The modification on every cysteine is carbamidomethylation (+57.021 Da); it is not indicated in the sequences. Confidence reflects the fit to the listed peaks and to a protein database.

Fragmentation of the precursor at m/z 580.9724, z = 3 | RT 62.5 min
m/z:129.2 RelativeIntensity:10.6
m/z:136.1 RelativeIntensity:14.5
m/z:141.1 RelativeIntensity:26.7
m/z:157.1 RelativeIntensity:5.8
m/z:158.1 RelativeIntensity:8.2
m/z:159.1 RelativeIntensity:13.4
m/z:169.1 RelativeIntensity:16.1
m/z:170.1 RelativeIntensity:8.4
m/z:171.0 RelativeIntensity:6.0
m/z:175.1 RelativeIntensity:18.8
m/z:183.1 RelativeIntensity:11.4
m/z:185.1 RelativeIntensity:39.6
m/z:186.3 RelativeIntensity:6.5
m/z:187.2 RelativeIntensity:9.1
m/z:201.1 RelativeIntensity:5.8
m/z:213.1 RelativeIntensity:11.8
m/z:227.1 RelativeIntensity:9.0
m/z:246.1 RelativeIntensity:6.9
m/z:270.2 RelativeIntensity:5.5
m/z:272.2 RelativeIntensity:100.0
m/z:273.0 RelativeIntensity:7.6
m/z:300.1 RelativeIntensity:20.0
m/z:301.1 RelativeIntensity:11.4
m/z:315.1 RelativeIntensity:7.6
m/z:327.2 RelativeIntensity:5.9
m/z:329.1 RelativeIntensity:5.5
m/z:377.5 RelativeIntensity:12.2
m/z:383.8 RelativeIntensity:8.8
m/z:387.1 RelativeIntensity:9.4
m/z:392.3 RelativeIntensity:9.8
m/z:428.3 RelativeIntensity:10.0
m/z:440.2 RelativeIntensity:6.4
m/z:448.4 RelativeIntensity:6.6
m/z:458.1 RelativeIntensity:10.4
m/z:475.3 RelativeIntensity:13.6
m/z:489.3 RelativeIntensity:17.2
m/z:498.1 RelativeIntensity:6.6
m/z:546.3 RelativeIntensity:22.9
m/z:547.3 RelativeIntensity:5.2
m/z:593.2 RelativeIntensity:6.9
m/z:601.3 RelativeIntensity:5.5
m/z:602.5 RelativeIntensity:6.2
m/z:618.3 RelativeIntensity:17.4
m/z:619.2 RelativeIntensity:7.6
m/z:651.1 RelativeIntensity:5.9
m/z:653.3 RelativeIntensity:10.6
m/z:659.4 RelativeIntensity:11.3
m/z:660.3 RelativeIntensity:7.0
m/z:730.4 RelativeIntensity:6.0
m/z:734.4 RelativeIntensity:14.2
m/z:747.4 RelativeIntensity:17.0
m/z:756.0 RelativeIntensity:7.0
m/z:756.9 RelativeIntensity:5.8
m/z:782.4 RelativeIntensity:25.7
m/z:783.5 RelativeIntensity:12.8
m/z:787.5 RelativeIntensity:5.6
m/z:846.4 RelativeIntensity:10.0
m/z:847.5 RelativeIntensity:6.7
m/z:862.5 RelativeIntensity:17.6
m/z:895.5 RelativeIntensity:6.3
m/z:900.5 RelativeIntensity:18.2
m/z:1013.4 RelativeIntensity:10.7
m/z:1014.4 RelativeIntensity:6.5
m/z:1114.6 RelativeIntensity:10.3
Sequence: TARPLNELVEEGWAR (0.99)
Monoisotopic mass: 1739.8955 Da
Intensity explained: 27%
Bond coverage: 10 of 14
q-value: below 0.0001
Protein match: Uracil-DNA glycosylase (ung, A0QV01)
Organism: Mycolicibacterium smegmatis
Measured neutral mass: 1739.895 Da
Order not shown by the fragments: T1-R3, P4-L5, G12-W13
Identified fragments:
ion	m/z
y1-H2O	157.1
y1-NH3	158.1
Imm-W	159.1
y1	175.1
y2	246.1
b5^2	270.2
b6^2	327.2
b3	329.1
b8^2	448.4
y4	489.3
y5-NH3	601.3
y5	618.3
y5 iso1	619.2
b6	653.3
y6	747.4
b7	782.4
b7 iso1	783.5
y7	846.4
y7 iso1	847.5
b8	895.5

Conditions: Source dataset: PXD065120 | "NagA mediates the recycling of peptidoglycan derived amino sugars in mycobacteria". The sample originates from Mycolicibacterium smegmatis. Sample conditions: material: whole cells; medium: Middlebrook 7H9; time: mid-exponential phase (OD600 0.8); genotype: nagA deletion mutant. enzyme=trypsin. Run on Orbitrap Fusion. The fragment scans are low resolution (about ±0.5 m/z).